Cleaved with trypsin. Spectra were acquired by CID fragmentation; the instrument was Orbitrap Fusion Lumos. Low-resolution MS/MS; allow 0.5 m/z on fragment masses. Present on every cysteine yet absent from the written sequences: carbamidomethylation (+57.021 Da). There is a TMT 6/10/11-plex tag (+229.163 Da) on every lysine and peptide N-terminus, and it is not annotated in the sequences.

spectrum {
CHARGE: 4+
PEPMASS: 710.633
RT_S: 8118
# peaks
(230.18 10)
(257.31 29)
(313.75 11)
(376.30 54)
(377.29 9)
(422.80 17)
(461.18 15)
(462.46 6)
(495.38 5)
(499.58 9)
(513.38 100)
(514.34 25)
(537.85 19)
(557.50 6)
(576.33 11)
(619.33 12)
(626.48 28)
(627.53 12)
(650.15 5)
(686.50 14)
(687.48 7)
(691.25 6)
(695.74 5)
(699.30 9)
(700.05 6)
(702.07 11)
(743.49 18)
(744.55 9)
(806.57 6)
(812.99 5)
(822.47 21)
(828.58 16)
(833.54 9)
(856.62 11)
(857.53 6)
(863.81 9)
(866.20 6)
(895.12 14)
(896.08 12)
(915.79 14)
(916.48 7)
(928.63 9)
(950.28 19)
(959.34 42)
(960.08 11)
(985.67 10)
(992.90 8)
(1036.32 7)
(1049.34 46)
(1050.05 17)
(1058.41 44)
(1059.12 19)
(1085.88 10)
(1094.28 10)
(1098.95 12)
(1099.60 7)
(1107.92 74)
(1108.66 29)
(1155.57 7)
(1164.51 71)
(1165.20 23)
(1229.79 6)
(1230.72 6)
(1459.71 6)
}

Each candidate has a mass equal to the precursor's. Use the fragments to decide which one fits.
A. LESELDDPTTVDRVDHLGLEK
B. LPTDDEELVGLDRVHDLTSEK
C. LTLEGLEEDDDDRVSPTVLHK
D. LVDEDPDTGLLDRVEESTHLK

Option C, LTLEGLEEDDDDRVSPTVLHK. Matches among the b and y ions: 7 for A, 8 for B, 32 for C and 10 for D.

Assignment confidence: confident
Ion assignments:
y2++: 257.31
y3++: 313.75
y1: 376.30
y1 M+1: 377.29
y10+++: 461.18
y6++: 462.46
y2-H2O: 495.38
y11+++: 499.58
y2: 513.38
y2 M+1: 514.34
y12+++: 537.85
b3: 557.50
y13+++: 576.33
y14+++: 619.33
y3: 626.48
y3 M+1: 627.53
b4: 686.50
b4 M+1: 687.48
y10++: 691.25
b5: 743.49
b5 M+1: 744.55
b20+++: 822.47
a6: 828.58
b6: 856.62
b6 M+1: 857.53
y13++: 863.81
b13++: 866.20
b14++: 915.79
b15++: 959.34
b7: 985.67
y15++: 992.90
y16++: 1049.34
b17++: 1058.41
b18++: 1107.92
b19++: 1164.51
b9: 1229.79
b9 M+1: 1230.72
b11: 1459.71